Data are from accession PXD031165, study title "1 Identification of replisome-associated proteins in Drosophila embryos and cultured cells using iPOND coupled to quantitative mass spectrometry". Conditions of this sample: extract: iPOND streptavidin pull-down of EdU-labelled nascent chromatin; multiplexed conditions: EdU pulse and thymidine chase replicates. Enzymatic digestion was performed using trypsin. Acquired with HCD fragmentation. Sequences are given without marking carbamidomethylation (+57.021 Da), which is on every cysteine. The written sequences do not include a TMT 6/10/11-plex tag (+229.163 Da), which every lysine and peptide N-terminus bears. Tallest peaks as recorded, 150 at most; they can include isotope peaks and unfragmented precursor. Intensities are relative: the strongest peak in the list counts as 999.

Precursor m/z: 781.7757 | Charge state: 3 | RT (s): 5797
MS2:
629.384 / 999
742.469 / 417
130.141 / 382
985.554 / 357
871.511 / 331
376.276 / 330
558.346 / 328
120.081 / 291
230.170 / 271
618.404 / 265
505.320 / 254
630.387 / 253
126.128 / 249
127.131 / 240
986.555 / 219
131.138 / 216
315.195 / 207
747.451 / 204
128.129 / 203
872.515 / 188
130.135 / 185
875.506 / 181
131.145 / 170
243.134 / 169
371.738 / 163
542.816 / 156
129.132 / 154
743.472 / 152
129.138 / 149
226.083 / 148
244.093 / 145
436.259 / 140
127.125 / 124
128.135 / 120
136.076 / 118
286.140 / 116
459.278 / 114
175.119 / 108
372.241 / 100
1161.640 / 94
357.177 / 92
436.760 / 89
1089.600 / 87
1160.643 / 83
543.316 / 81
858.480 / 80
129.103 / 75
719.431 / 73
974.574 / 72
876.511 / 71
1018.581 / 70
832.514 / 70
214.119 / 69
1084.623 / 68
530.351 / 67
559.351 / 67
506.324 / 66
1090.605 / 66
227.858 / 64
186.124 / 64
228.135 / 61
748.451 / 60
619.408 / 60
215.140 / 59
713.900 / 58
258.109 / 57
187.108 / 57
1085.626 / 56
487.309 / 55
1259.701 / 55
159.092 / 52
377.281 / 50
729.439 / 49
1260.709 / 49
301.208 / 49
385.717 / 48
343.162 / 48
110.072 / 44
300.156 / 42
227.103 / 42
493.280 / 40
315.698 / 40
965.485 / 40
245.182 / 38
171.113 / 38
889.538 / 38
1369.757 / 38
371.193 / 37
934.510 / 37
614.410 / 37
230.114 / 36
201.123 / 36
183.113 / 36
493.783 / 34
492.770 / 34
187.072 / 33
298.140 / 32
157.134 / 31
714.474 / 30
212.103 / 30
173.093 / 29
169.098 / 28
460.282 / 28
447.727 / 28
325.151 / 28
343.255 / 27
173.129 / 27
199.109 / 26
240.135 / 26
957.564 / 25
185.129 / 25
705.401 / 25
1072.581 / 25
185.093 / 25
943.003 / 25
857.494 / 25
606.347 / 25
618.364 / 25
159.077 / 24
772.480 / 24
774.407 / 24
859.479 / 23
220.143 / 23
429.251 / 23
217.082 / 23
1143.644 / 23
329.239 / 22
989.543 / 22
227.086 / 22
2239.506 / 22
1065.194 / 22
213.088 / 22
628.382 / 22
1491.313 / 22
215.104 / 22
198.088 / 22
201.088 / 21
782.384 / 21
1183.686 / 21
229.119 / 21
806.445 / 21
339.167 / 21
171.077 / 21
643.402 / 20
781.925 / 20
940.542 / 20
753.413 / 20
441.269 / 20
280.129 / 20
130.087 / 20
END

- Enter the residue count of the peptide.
  18 residues long.

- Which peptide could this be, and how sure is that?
  AASVALENVVADVQELEK - very high

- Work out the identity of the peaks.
  126.13 [reporter], 127.13 [reporter], 127.13 [reporter], 128.13 [reporter], 128.14 [reporter], 129.13 [reporter], 129.14 [reporter], 130.14 [reporter], 130.14 [reporter], 131.14 [reporter], 131.15 [reporter], 157.13 [internal AL-CO], 159.08 [internal AS], 169.10 [internal SV-H2O], 171.11 [internal VA], 185.13 [internal AL], 186.12 [internal NV-CO], 187.07 [internal AD], 187.11 [internal SV], 214.12 [internal NV], 215.10 [internal DV], 215.14 [internal LE-CO], 226.08 [internal EN-H2O], 227.09 [internal EN-H2O+i], 228.14 [internal VQ], 230.11 [internal QE-CO], 230.17 [cleaved tag], 243.13 [internal LE], 244.09 [internal EN], 258.11 [internal QE], 286.14 [internal VAD], 301.21 [b1], 325.15 [internal ENV-H2O], 339.17 [internal LEN-H2O], 343.16 [internal ENV], 357.18 [internal LEN], 371.19 [internal QEL], 376.28 [y1], 377.28 [y1+i], 429.25 [y5-H2O²⁺], 441.27 [b3-H2O], 459.28 [b3], 460.28 [b3+i], 487.31 [y2-H2O], 505.32 [y2], 506.32 [y2+i], 530.35 [a4], 558.35 [b4], 559.35 [b4+i], 618.40 [y3], 619.41 [y3+i], 629.38 [b5], 630.39 [b5+i], 714.47 [a6], 729.44 [y4-H2O], 742.47 [b6], 743.47 [b6+i], 747.45 [y4], 748.45 [y4+i], 857.49 [y5-H2O], 858.48 [y5-NH3], 859.48 [y5-NH3+i], 871.51 [b7], 872.52 [b7+i], 875.51 [y5], 876.51 [y5+i], 934.51 [y15-NH3²⁺], 957.56 [a8], 974.57 [y6], 985.55 [b8], 986.56 [b8+i], 1072.58 [y7-NH3], 1084.62 [b9], 1085.63 [b9+i], 1089.60 [y7], 1090.61 [y7+i], 1160.64 [y8], 1161.64 [y8+i], 1183.69 [b10], 1259.70 [y9], 1260.71 [y9+i], 1369.76 [b12]